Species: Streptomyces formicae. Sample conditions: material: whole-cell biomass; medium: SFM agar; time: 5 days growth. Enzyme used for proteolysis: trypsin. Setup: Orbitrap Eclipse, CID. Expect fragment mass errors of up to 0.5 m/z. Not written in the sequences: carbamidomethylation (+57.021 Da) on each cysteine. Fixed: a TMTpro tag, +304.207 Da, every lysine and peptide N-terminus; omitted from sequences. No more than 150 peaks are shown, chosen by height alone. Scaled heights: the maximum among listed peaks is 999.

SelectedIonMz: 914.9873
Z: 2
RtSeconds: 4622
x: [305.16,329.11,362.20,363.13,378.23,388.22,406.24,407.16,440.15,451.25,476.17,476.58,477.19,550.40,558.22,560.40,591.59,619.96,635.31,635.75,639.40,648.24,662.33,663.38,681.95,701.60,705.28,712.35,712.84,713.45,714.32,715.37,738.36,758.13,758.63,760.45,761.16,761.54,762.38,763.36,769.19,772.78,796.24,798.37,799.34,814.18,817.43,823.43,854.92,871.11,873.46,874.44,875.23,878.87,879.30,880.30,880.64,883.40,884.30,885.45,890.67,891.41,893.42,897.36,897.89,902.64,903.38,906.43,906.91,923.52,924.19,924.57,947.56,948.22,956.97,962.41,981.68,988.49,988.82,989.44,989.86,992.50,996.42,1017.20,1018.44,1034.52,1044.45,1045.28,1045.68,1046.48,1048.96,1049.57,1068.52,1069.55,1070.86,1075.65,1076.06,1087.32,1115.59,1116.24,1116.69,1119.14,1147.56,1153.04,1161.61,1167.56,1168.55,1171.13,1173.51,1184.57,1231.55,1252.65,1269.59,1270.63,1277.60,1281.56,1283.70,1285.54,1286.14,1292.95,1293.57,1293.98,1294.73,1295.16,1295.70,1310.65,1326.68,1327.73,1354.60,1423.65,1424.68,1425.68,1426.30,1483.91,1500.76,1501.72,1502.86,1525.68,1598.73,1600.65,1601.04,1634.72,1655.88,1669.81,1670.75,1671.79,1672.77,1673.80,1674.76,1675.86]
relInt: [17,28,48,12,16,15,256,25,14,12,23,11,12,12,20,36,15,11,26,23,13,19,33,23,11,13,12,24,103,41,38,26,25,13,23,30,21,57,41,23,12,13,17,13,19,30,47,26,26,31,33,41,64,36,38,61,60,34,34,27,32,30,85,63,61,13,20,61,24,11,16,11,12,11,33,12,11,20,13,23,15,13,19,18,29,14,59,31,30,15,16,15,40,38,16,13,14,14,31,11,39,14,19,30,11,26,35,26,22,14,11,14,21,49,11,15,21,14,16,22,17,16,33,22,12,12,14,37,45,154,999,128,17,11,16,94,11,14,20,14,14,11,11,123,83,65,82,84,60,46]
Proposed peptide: TPGPGPGAEVWFPGR [99%]
Calculated mass: 1827.9593 Da; Precursor error: +0.4 ppm; Share of listed intensity explained: 16%; Backbone bonds with an ion: 8 of 14; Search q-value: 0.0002; Measured neutral mass: 1827.960 Da; Residues whose order the peaks leave open: P2-G3, P4-G5, G7-E9, P13-R15
Fragment matches: 329.11 y3; 476.17 y4; 662.33 y5; 761.54 y6; 1018.44 y9; 1115.59 y10; 1269.59 y12; 635.31 y12++; 1423.65 y14; 712.84 y14++; 406.24 b1; 560.40 b3; 1068.52 b9; 1167.56 b10; 873.46 y7-NH3; 407.16 b1 13C